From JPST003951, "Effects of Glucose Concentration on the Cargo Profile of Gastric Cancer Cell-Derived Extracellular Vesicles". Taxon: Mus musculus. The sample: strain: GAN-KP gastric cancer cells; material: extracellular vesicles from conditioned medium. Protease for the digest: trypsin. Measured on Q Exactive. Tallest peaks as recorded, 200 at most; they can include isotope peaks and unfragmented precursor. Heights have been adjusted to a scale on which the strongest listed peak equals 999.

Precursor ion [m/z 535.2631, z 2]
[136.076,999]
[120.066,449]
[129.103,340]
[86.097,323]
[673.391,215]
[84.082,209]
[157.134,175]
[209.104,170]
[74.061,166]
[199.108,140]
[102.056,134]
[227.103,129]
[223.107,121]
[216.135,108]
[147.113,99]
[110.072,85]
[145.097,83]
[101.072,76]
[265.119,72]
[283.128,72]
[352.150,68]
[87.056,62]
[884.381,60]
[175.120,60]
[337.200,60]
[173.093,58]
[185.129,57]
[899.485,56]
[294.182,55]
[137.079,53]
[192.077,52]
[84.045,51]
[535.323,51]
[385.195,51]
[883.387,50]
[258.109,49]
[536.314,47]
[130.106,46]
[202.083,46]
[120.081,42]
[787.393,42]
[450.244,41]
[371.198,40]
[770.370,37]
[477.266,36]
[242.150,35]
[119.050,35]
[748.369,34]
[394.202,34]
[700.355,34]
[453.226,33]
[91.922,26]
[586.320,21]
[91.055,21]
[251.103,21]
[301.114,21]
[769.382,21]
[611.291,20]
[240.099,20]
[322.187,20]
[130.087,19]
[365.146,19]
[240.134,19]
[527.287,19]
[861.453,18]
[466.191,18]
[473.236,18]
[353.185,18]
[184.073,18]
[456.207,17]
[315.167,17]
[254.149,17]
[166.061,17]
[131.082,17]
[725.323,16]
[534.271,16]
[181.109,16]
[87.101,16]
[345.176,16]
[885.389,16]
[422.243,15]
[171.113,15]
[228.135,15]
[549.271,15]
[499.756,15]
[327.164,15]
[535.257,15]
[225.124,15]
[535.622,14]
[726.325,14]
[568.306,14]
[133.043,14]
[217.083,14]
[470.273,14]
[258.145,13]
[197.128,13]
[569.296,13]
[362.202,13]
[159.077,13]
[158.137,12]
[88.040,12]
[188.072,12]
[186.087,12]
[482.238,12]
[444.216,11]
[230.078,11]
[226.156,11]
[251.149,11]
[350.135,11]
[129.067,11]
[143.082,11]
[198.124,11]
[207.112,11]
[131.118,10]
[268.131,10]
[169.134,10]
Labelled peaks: 120.066 = y1, 283.128 = y2, 216.135 = b2, 345.176 = b3, 473.236 = b4, 586.320 = b5, 700.355 = b6, 787.393 = b7, 394.202 = b7++, 102.056 = y1-H2O, 265.119 = y2-H2O, 352.150 = y3-H2O, 466.191 = y4-H2O, 198.124 = b2-H2O, 199.108 = b2-NH3, 327.164 = b3-H2O, 456.207 = b4-NH3, 568.306 = b5-H2O, 569.296 = b5-NH3, 769.382 = b7-H2O, 770.370 = b7-NH3, 385.195 = b7-H2O++, 184.073 = int(NS-H2O), 202.083 = int(NS), 223.107 = int(SY-CO), 228.135 = int(LN), 240.099 = int(EQ-H2O), 240.134 = int(KE-H2O), 242.150 = int(QL), 251.103 = int(SY), 258.109 = int(EQ), 258.145 = int(KE), 315.167 = int(LNS), 365.146 = int(NSY), 74.061 = imm. T, 84.045 = imm. E-H2O, 84.082 = imm. K-NH3, 86.097 = imm. L/I, 87.056 = imm. N, 101.072 = imm. Q, 136.076 = imm. Y, 87.101 = imm. L/I iso1, 137.079 = imm. Y iso1
Proposed sequence: SKEQLNSYT, probability 0.99
Elemental formula: C45H72N12O18 | Theoretical neutral mass: 1068.5088 Da | Precursor error: +2.7 ppm | Bonds covered: 7 of 8 | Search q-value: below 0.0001 | Precursor neutral mass: 1068.512 Da | Order taken from the database: S1-K2